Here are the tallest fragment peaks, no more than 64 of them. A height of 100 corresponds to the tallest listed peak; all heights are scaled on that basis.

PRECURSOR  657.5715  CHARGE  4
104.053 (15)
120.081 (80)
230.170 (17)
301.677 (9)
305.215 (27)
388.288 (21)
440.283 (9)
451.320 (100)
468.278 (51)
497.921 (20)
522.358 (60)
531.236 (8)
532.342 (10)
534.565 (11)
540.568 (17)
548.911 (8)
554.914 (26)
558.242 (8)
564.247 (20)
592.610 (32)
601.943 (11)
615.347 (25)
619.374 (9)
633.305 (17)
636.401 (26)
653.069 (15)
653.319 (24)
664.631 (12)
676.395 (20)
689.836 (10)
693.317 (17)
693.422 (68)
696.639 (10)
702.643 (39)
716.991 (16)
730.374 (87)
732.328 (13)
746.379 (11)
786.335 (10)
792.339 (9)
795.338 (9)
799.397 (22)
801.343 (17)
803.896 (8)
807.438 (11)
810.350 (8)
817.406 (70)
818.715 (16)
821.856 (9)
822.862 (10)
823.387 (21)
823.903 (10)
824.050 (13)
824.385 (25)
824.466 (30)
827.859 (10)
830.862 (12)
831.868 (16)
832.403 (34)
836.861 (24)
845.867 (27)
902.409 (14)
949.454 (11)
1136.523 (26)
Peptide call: unidentified

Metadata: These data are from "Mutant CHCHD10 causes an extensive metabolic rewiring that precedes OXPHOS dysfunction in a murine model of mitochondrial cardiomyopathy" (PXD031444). organism=Mus musculus. The proteins had been digested by trypsin. Instrument and fragmentation method: Orbitrap Fusion Lumos, HCD.